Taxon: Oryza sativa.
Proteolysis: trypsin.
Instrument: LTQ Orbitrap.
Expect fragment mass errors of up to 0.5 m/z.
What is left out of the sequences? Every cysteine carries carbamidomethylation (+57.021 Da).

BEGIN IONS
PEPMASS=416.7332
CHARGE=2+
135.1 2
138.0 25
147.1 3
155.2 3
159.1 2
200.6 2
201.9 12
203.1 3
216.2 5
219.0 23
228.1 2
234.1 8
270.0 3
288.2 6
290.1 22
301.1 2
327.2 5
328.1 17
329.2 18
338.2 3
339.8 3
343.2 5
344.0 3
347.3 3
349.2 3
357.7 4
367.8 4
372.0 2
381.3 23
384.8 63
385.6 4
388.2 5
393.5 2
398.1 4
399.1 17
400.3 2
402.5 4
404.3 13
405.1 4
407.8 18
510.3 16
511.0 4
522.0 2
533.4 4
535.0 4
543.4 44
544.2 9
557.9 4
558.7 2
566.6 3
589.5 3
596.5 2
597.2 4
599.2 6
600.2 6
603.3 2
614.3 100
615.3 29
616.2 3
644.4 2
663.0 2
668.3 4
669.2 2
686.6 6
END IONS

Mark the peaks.
147.1: y_1 +K | 234.1: y_2 +S | 347.3: y_3 +I | 543.4: y_5 +PV | 614.3: y_6 +A | 381.3: y_7^2 +M[Oxidation] | 219.0: b_2 +AM[Oxidation] | 290.1: b_3 +A | 599.2: b_6 +PVI | 329.2: y_3-H2O | 668.3: b_7-H2O | 407.8: p-H2O^2 | 544.2: y_5 iso1 | 615.3: y_6 iso1 | 669.2: b_7-H2O iso1

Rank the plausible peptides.
AM[Oxidation]APVISK
Confidence in the match: confident, 99%

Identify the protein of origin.
Thioredoxin O, mitochondrial (Os06g0665900, Q655X0), residues 101 to 108.

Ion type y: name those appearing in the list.
y1, y2, y3, y5, y6 and y7.

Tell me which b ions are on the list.
b2, b3 and b6.

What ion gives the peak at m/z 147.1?
m/z 147.1 is identified as y_1, representing the last residue (K), charge 1+.